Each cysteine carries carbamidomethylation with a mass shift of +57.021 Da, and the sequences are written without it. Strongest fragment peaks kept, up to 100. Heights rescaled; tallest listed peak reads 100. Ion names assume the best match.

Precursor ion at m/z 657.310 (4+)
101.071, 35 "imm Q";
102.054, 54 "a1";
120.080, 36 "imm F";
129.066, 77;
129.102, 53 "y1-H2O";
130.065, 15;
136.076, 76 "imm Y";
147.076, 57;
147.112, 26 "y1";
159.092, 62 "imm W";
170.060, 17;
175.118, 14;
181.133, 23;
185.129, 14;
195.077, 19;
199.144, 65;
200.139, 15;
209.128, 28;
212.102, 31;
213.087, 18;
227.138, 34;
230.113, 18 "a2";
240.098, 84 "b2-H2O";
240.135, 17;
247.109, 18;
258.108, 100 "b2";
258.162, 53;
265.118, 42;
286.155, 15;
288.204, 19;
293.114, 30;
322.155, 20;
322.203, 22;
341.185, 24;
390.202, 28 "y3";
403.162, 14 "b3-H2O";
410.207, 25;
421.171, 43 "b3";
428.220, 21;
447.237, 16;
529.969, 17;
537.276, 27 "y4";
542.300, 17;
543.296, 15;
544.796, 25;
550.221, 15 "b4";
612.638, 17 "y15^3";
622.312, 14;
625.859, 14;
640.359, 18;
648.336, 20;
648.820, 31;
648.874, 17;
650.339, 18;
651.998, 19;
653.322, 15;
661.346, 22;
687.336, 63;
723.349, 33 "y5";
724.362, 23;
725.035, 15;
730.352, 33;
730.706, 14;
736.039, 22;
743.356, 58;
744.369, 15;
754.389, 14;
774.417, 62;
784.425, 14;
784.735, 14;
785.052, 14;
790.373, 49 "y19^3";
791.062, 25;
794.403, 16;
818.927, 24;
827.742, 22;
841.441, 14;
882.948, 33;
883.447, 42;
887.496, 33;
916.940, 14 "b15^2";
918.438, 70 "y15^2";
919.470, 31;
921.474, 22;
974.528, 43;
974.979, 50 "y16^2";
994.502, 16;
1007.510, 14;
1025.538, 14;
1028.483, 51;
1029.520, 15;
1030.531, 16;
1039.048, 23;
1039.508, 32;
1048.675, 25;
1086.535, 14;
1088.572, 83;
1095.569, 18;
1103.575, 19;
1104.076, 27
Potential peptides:
- [+42.0106]-SQYEQLAEQNRKDAEAWFNEK (confident)
Modified residues: acetylation on the N-terminus
Formula: C114H168N32O40
Share of listed intensity explained: 31%
Protein: Keratin, type I cytoskeletal 10 (KRT10, P13645)
Residues: 323-343
Protein's organism: Homo sapiens
Order not shown by the fragments: S1-Q2, A7-E15, N19-E20

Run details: This one is from Homo sapiens. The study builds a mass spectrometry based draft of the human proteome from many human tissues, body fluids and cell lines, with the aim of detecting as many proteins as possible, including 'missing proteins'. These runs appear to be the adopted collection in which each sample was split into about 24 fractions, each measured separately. Protein extracts digested with trypsin, each sample separated into about 24 fractions, analysed by nanoLC-MS/MS on LTQ Orbitrap Velos or LTQ Orbitrap Elite. Enzymatic digestion was performed using trypsin. The experiment used HCD for fragmentation.